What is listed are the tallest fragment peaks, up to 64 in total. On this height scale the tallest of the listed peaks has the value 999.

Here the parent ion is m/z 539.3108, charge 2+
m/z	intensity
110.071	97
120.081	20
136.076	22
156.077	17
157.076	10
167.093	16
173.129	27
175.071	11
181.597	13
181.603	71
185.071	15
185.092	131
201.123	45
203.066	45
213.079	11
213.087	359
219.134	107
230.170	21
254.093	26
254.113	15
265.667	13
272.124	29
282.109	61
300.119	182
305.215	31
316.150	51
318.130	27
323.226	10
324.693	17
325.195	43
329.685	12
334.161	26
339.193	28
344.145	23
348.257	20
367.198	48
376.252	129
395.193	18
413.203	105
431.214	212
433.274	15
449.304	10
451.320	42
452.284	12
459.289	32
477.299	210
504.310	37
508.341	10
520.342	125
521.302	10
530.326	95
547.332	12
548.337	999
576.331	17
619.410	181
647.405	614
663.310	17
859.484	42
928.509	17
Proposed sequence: (tmtpro)-ATAVPDSL
Conf.: 0.99
Modifications: a TMTpro tag on the N-terminus
Matched intensity: 82%
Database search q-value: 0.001
Measured neutral mass: 1076.607 Da
Residues the ladder does not order: S7-L8
Explained peaks:
| m/z | ion |
|---|---|
| 175.071 | int. DS-CO |
| 185.092 | int. PD-CO |
| 201.123 | y_2-H2O |
| 203.066 | int. DS |
| 213.087 | int. PD |
| 219.134 | y_2 |
| 282.109 | int. PDS-H2O |
| 300.119 | int. PDS |
| 305.215 | intact tag |
| 316.150 | y_3-H2O |
| 334.161 | y_3 |
| 348.257 | a_1 |
| 376.252 | b_1 |
| 413.203 | y_4-H2O |
| 431.214 | y_4 |
| 449.304 | a_2 |
| 459.289 | b_2-H2O |
| 477.299 | b_2 |
| 520.342 | a_3 |
| 530.326 | b_3-H2O |
| 548.337 | b_3 |
| 619.410 | a_4 |
| 647.405 | b_4 |
| 859.484 | b_6 |
| 928.509 | b_7-H2O |

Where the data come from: Species of origin: Mus musculus. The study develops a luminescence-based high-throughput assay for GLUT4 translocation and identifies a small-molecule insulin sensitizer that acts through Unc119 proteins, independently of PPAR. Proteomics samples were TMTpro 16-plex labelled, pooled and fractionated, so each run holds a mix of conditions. Sample details: multiplex: pooled TMTpro-16plex channels of mixed experimental conditions. Peptides were produced with trypsin as the protease. Acquisition details: instrument Orbitrap Eclipse, fragmentation HCD.